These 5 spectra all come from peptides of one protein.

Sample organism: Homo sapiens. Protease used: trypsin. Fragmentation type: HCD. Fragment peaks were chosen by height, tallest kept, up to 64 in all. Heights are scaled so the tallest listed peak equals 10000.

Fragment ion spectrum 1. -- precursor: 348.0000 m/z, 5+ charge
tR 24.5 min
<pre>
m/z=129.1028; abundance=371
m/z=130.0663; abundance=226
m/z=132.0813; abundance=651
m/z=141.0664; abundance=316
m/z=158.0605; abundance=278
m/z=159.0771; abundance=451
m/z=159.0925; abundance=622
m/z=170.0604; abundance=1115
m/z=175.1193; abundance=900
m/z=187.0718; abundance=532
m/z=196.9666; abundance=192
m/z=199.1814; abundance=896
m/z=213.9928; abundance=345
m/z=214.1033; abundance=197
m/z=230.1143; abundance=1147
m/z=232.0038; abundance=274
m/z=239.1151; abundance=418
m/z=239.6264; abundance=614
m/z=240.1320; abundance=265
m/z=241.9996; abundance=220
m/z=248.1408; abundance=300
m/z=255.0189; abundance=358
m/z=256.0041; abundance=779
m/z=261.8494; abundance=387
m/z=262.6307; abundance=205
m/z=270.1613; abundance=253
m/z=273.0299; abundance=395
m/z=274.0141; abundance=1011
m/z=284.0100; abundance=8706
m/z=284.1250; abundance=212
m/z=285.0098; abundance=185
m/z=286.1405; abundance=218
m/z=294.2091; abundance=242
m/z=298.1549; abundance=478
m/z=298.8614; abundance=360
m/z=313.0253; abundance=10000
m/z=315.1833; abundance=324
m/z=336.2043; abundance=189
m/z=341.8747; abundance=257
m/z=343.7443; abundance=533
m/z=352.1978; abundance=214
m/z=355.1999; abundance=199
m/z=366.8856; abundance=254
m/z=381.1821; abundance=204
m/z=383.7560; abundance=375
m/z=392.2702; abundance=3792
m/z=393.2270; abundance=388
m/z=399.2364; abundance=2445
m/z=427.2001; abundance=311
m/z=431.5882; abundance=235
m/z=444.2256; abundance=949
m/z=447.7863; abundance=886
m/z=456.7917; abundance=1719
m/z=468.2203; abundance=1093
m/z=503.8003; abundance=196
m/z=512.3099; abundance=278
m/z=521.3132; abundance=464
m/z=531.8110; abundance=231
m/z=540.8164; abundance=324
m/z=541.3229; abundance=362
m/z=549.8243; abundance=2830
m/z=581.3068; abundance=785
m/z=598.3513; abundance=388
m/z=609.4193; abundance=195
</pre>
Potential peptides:
1. WKEPPGEEPVRKKR - 99%
Fragment assignments: {"159.0925": "Imm-W", "175.1193": "y1", "214.1033": "b3-NH3(2+)", "261.8494": "y6(3+)", "262.6307": "b4-NH3(2+)", "284.1250": "int. PGE", "294.2091": "y4(2+)", "298.1549": "b2-NH3", "315.1833": "b2", "343.7443": "y5(2+)", "355.1999": "int. KEP", "366.8856": "y9(3+)", "383.7560": "y6-NH3(2+)", "392.2702": "y6(2+)", "399.2364": "y10(3+)", "427.2001": "b3-NH3", "431.5882": "y11(3+)", "444.2256": "b3", "447.7863": "y7-H2O(2+)", "456.7917": "y7(2+)", "468.2203": "b8-H2O(2+)", "512.3099": "y8-H2O(2+)", "521.3132": "y8(2+)", "540.8164": "y9-H2O(2+)", "541.3229": "y9-H2O(2+) iso1", "549.8243": "y9(2+)", "598.3513": "y10(2+)", "609.4193": "int. PVRKK"}

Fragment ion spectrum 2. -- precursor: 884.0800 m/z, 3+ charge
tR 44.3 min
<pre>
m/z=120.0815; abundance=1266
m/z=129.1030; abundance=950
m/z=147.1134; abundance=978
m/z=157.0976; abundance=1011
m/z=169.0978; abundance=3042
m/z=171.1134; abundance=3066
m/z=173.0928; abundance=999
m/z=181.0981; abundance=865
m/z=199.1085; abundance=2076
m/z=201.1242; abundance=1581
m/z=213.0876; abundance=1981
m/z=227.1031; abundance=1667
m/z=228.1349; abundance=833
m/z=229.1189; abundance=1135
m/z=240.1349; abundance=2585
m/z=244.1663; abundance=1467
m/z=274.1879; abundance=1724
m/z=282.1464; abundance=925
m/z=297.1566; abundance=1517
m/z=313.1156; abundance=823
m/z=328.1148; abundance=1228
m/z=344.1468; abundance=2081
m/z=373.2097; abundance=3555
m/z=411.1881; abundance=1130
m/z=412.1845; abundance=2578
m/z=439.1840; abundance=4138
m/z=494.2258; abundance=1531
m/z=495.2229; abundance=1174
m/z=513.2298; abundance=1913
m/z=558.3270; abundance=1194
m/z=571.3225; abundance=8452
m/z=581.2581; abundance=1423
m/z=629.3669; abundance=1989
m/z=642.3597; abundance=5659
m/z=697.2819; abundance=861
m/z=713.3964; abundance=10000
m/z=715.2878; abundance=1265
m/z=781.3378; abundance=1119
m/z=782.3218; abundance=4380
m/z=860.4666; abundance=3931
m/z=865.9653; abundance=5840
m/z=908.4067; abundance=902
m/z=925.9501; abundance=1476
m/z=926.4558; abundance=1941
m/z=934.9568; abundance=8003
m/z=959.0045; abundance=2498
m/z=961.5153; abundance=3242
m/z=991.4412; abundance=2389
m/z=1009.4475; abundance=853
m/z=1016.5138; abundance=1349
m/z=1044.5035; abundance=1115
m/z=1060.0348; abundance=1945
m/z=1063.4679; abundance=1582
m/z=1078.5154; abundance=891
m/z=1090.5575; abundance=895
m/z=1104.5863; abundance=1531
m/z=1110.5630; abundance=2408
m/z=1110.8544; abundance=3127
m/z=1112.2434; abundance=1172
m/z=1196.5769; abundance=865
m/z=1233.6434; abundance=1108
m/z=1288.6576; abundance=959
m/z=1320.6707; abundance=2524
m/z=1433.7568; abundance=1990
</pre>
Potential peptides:
1. N(+0.98)LDPDPEPPSPDSPTETFAAPAEVR - 99%
Fragment assignments: {"120.0815": "Imm-F", "169.0978": "int. AP", "171.1134": "int. PT-CO", "181.0981": "int. PT-H2O", "199.1085": "int. PT", "201.1242": "a2", "213.0876": "int. DP", "227.1031": "int. PE", "229.1189": "b2", "240.1349": "int. AAP", "274.1879": "y2", "282.1464": "int. PPS", "328.1148": "int. DPD", "344.1468": "b3", "411.1881": "int. EPPS", "439.1840": "int. PDPE", "494.2258": "int. PPSPD", "571.3225": "y5", "581.2581": "int. PPSPDS", "642.3597": "y6", "713.3964": "y7", "782.3218": "b7", "860.4666": "y8", "925.9501": "y18-H2O(2+)", "926.4558": "y18-H2O(2+) iso1", "934.9568": "y18(2+)", "961.5153": "y9", "1063.4679": "b10", "1090.5575": "y10", "1288.6576": "y12"}

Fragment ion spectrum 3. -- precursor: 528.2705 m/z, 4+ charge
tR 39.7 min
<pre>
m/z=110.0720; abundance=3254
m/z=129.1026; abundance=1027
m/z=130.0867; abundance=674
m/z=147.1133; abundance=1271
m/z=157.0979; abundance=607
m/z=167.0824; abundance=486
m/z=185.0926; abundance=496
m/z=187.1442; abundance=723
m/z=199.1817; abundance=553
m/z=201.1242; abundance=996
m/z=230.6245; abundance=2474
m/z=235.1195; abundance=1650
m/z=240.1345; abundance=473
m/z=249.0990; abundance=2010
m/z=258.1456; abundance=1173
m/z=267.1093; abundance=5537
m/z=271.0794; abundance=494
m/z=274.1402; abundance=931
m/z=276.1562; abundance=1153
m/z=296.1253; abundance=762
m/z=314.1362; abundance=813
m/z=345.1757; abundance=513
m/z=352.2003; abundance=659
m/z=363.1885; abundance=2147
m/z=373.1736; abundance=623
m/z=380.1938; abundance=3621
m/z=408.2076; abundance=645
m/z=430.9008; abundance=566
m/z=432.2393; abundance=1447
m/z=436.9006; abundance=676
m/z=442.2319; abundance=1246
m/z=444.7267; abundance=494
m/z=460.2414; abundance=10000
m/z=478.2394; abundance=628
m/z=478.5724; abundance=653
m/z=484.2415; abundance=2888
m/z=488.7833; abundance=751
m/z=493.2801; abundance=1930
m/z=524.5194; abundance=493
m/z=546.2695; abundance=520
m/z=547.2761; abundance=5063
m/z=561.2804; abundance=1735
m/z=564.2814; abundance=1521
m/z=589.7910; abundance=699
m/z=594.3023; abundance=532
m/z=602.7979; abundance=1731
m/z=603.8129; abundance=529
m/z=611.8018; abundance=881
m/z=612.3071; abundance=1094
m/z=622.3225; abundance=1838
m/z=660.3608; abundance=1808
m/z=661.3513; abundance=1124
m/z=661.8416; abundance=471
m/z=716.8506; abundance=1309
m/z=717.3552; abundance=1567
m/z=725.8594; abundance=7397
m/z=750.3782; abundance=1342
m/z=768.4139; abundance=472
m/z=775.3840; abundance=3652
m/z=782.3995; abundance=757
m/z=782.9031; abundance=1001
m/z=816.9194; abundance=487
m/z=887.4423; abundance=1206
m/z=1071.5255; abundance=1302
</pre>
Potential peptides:
1. (+42.01)-SHILEQHPHTLDLSPSEK - 99%
Fragment assignments: {"110.0720": "Imm-H", "129.1026": "y1-H2O", "130.0867": "y1-NH3", "147.1133": "y1", "157.0979": "int. SP-CO", "167.0824": "int. SP-H2O", "185.0926": "int. SP", "201.1242": "int. LS", "230.6245": "y4(2+)", "235.1195": "int. HP", "249.0990": "b2-H2O", "258.1456": "y2-H2O", "267.1093": "b2", "274.1402": "y5(2+)", "276.1562": "y2", "296.1253": "int. PSE-H2O", "314.1362": "int. PSE", "345.1757": "y3-H2O", "352.2003": "a3", "363.1885": "y3", "380.1938": "b3", "408.2076": "b10(3+)", "442.2319": "y4-H2O", "460.2414": "y4", "484.2415": "b12(3+)", "493.2801": "b4", "547.2761": "y5", "561.2804": "b9(2+)", "564.2814": "int. PHTLD", "602.7979": "b10-H2O(2+)", "611.8018": "b10(2+)", "612.3071": "b10(2+) iso1", "622.3225": "b5", "660.3608": "y6", "716.8506": "b12-H2O(2+)", "717.3552": "b12-H2O(2+) iso1", "725.8594": "b12(2+)", "750.3782": "b6", "775.3840": "y7", "782.3995": "b13(2+)", "782.9031": "b13(2+) iso1", "816.9194": "b14-H2O(2+)", "887.4423": "b7"}

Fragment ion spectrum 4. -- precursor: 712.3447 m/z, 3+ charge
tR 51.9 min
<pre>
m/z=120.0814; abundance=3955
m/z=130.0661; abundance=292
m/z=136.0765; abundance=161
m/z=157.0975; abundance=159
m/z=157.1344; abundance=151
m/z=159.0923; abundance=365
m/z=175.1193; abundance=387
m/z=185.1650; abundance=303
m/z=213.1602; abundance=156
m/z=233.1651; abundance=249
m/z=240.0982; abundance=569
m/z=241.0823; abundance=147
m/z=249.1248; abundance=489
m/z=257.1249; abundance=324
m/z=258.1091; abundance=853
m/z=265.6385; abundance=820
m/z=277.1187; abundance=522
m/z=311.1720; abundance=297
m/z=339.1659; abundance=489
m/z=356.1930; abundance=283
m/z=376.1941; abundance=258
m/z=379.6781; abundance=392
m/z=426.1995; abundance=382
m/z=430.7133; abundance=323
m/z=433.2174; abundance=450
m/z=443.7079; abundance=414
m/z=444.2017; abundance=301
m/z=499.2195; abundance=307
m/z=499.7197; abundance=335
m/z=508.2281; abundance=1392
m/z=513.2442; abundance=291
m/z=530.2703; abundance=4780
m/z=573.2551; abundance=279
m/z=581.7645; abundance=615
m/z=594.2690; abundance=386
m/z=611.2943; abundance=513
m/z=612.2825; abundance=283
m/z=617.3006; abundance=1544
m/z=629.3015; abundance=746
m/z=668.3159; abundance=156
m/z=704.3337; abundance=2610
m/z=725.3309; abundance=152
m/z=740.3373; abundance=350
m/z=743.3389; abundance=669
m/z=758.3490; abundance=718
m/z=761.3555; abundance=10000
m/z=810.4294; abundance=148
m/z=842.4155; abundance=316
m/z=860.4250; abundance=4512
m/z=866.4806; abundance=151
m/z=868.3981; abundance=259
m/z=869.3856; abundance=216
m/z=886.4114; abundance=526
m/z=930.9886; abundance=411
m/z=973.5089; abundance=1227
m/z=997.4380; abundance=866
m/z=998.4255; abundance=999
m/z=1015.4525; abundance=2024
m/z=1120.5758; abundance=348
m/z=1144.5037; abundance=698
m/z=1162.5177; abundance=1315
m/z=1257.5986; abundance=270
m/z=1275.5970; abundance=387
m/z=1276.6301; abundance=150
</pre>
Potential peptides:
1. QQVSWEQEFLVGSSPGGSGR - 99%
Fragment assignments: {"120.0814": "Imm-F", "157.0975": "int. VG", "159.0923": "Imm-W", "175.1193": "y1", "185.1650": "int. LV-CO", "213.1602": "int. LV", "240.0982": "b2-NH3", "249.1248": "int. EF-CO", "257.1249": "b2", "258.1091": "int. EQ", "265.6385": "y6(2+)", "277.1187": "int. EF", "339.1659": "b3-NH3", "356.1930": "b3", "376.1941": "y4", "426.1995": "b4-NH3", "430.7133": "y10(2+)", "433.2174": "y5", "513.2442": "y6-NH3", "530.2703": "y6", "611.2943": "b5-H2O", "612.2825": "b5-NH3", "617.3006": "y7", "629.3015": "b5", "704.3337": "y8", "740.3373": "b6-H2O", "743.3389": "y9-H2O", "758.3490": "b6", "761.3555": "y9", "842.4155": "y10-H2O", "860.4250": "y10", "868.3981": "b7-H2O", "869.3856": "b7-NH3", "886.4114": "b7", "973.5089": "y11", "997.4380": "b8-H2O", "998.4255": "b8-NH3", "1015.4525": "b8", "1120.5758": "y12", "1144.5037": "b9-H2O", "1162.5177": "b9", "1257.5986": "b10-H2O", "1275.5970": "b10"}

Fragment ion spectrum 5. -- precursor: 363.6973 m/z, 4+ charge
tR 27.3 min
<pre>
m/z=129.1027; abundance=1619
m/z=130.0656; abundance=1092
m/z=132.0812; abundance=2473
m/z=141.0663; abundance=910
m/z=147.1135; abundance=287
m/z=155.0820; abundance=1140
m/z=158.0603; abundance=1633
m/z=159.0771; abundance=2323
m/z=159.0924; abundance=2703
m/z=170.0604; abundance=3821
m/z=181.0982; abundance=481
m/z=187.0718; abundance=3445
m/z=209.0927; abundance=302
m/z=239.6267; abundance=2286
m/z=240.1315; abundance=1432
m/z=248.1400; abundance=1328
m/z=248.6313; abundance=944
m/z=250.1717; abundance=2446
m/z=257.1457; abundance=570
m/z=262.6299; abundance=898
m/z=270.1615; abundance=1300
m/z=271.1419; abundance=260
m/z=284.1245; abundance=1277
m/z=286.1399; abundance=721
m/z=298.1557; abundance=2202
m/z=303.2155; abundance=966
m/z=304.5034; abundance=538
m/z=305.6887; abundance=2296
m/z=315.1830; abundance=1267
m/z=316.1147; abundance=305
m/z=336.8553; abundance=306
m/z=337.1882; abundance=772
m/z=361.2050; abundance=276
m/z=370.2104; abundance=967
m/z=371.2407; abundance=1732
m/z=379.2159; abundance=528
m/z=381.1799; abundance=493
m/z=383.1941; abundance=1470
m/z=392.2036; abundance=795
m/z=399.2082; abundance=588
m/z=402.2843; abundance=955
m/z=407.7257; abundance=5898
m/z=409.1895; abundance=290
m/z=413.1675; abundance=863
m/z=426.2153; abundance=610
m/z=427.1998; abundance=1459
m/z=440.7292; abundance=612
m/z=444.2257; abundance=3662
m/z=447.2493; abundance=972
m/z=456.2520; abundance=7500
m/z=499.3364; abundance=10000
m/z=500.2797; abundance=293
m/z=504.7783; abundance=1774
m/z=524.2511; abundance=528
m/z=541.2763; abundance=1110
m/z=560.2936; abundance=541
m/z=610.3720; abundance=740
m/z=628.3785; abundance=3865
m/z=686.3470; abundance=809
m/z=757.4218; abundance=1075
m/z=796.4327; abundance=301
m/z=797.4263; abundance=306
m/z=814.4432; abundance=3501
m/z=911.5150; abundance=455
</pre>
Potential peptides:
1. WKEPPGEEPVRK - 99%
Fragment assignments: {"129.1027": "y1-H2O", "147.1135": "y1", "155.0820": "int. PG", "159.0771": "int. GE-CO", "159.0924": "Imm-W", "187.0718": "int. GE", "250.1717": "y4(2+)", "262.6299": "b4-NH3(2+)", "271.1419": "b4(2+)", "284.1245": "int. PGE", "298.1557": "b2-NH3", "303.2155": "y2", "304.5034": "y8(3+)", "305.6887": "y5-H2O(2+)", "315.1830": "b2", "316.1147": "int. GEE", "336.8553": "y9(3+)", "370.2104": "y6-H2O(2+)", "379.2159": "y6(2+)", "381.1799": "int. EPPG", "399.2082": "y7-NH3(2+)", "402.2843": "y3", "407.7257": "y7(2+)", "413.1675": "int. PGEE", "426.2153": "b3-H2O", "427.1998": "b3-NH3", "444.2257": "b3", "447.2493": "y8-H2O(2+)", "456.2520": "y8(2+)", "499.3364": "y4", "504.7783": "y9(2+)", "524.2511": "b4-NH3", "541.2763": "b4", "560.2936": "y10-H2O(2+)", "610.3720": "y5-H2O", "628.3785": "y5", "757.4218": "y6", "796.4327": "y7-H2O", "814.4432": "y7"}

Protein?
Spindlin interactor and repressor of chromatin-binding protein (SPINDOC, Q9BUA3).

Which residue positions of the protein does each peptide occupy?
QQVSWEQEFLVGSSPGGSGR (69-88), SHILEQHPHTLDLSPSEK (108-125), WKEPPGEEPVRK (219-230), WKEPPGEEPVRKKR (219-232), NLDPDPEPPSPDSPTETFAAPAEVR (239-263).

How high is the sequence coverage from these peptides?
Out of 381 residues, 77; that is 20%.